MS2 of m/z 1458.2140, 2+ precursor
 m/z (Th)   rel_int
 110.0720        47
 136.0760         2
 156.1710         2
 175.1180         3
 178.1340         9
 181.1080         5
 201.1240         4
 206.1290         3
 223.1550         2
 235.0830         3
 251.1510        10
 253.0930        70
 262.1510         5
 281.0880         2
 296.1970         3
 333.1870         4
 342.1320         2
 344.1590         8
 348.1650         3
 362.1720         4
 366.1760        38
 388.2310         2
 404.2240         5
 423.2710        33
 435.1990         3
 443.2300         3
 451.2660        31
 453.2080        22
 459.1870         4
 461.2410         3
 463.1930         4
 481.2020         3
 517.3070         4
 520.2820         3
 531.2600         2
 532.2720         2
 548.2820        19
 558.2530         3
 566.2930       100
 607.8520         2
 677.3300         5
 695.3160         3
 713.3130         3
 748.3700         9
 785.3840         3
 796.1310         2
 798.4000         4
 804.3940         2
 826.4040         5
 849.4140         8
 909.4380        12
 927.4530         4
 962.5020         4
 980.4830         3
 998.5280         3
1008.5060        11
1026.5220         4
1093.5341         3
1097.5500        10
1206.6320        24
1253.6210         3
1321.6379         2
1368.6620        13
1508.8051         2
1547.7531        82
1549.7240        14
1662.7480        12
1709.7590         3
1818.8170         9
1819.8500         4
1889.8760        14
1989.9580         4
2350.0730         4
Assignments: 175.12: y1, 262.15: y2, 333.19: y3, 404.22: y4, 517.31: y5, 677.33: y6, 748.37: y7, 849.41: y8, 962.50: y9, 1093.53: y10, 1206.63: y11, 1321.64: y12, 1547.75: y14, 1889.88: y18, 201.12: b2, 451.27: b4, 566.29: b5, 826.40: b7, 927.45: b8, 1026.52: b9, 1097.55: b10, 1368.66: b13, 296.20: b3-H2O, 548.28: b5-H2O, 909.44: b8-H2O, 1008.51: b9-H2O, 423.27: a4, 998.53: a9, 223.16: internal-LH-CO, 251.15: internal-LH, 253.09: internal-HD, 344.16: internal-PYT-H2O, 362.17: internal-PYT, 366.18: internal-LHD, 453.21: internal-SLHD, 532.27: internal-PYTVA, 110.07: imm(H), 136.08: imm(Y)
Top hit: LSLHDPYTVAGVDPEDLMLTAC[Carbamidomethyl]LAASR, secure
Mods: carbamidomethylation on C22; Elemental formula: C126H203N33O42S2; Theoretical neutral mass: 2914.4205 Da; Mass error: -2.4 ppm; Bond coverage: 20 of 26; Species: Neurospora crassa

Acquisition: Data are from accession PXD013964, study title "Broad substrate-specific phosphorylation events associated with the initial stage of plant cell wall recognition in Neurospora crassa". Sampled organism(s): Neurospora crassa. Sample details: strain: FGSC 2489; genotype: wild type; medium: Vogel's salts, pre-grown on 2% sucrose; treatment: glucomannodextrins; dose: 2 mM; time: 2 minute. Proteins were subjected to digestion with trypsin. Spectrometer: Q Exactive.